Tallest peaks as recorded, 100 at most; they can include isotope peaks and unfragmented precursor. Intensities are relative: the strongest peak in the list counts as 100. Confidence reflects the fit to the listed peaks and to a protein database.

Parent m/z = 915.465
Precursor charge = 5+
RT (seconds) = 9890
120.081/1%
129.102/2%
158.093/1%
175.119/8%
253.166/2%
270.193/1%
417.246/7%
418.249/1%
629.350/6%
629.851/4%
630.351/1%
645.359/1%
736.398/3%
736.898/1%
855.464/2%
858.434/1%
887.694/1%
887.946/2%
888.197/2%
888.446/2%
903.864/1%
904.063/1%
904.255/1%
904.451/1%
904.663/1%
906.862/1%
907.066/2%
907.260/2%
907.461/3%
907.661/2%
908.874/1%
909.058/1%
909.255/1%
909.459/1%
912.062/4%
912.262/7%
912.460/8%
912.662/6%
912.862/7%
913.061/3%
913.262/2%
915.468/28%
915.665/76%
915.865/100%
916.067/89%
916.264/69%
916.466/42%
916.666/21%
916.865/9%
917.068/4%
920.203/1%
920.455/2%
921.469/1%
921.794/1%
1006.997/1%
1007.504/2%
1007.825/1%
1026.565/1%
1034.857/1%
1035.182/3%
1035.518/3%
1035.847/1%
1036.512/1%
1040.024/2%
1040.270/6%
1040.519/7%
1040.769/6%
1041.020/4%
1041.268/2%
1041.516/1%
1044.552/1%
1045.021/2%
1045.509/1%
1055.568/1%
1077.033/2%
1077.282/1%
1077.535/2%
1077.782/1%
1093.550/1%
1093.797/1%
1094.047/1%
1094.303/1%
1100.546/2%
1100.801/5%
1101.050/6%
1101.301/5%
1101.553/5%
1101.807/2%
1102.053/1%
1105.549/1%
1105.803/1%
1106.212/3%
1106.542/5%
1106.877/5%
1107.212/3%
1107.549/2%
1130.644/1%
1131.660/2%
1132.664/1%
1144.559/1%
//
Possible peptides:
  LREKLQEEMLQREEAENTLQSFRQDVDNASLARLDLER (90%)
Molecular formula: C191H318N60O68S
Theoretical neutral mass: 4572.2991 Da
Share of listed intensity explained: 57%
Backbone bonds with an ion: 8 of 37
Protein: Vimentin (VIM, P08670)
Residues: 185-222
Protein's organism: Homo sapiens
Order not fixed by the main ion series: L1-R2, E3-E8, M9-E16, N17-D25, V26-D27, N28-R33, L34-D35, L36-E37
Assignments: Imm-F 120.081; y1-NH3 158.093; y1 175.119; b2-NH3 253.166; b2 270.193; y3 417.246; y3 iso1 418.249; y11^2 629.350; y11^2 iso1 629.851; y11^2 iso2 630.351; y5 645.359; y13^2 736.398; y13^2 iso1 736.898; y7-NH3 855.464; precursor-NH3^5 912.062; precursor-NH3^5 iso1 912.262; precursor-NH3^5 iso2 912.460; precursor-NH3^5 iso3 912.662; precursor^5 915.468; precursor^5 iso1 915.665; precursor^5 iso2 915.865; precursor^5 iso3 916.067; b16^2 1006.997; b8 1026.565; b25^3 1034.857; b18-H2O^2 1105.549; b27^3 1106.212; b27^3 iso1 1106.542; b27^3 iso2 1106.877; b27^3 iso3 1107.212

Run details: The sample derives from Homo sapiens. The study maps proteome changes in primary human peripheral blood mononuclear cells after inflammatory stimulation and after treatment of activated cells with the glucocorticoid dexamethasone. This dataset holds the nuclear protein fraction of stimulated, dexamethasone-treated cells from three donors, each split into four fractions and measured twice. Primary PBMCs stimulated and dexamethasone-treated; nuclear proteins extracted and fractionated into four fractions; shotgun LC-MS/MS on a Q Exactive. Experimental condition: material: peripheral blood mononuclear cells; treatment: inflammatory stimulation plus dexamethasone; extract: nuclear proteins; method: Q Exactive LC-MS/MS. Digestion was done with trypsin. Method used for fragmentation: HCD.